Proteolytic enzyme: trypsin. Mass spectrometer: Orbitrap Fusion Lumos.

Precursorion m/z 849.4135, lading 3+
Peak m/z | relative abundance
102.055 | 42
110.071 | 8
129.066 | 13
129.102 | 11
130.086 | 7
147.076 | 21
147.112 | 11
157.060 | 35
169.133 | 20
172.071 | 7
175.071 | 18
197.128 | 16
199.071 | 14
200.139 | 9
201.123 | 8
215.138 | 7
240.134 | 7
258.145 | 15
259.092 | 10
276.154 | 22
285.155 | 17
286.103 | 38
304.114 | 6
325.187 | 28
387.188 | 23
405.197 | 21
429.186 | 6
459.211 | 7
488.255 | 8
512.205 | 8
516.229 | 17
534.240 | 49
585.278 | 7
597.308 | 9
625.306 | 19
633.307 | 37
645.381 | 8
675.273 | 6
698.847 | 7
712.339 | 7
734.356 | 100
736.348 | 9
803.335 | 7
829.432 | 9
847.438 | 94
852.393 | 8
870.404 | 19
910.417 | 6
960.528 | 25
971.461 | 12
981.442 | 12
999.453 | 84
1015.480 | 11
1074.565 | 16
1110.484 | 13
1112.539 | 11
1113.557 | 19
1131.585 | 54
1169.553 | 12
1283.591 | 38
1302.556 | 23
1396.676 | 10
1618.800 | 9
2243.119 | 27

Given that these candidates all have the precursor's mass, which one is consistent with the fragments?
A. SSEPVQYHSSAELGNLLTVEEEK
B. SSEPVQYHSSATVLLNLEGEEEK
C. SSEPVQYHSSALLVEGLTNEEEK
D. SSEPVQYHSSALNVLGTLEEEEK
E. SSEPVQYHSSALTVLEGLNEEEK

A

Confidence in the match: very high
Assignments: [(102.055, "imm(E)"), (110.071, "imm(H)"), (129.102, "y1-18"), (130.086, "y1-17"), (147.076, "a2"), (147.112, "y1"), (157.060, "b2-18"), (169.133, "PV-28 internal"), (172.071, "GN internal"), (175.071, "b2"), (197.128, "PV internal"), (201.123, "TV internal"), (215.138, "LT internal"), (258.145, "y2-18"), (259.092, "EE internal"), (276.154, "y2"), (285.155, "LGN internal"), (286.103, "b3-18"), (304.114, "b3"), (325.187, "PVQ internal"), (387.188, "y3-18"), (405.197, "y3"), (429.186, "QYH internal"), (459.211, "TVEE internal"), (516.229, "y4-18"), (534.240, "y4"), (625.306, "PVQYH internal"), (633.307, "y5"), (712.339, "PVQYHS internal"), (734.356, "y6"), (829.432, "y7-18"), (847.438, "y7"), (960.528, "y8"), (1015.480, "y18-17^2"), (1074.565, "y9"), (1131.585, "y10"), (1302.556, "b12"), (1618.800, "y15"), (2243.119, "y20")]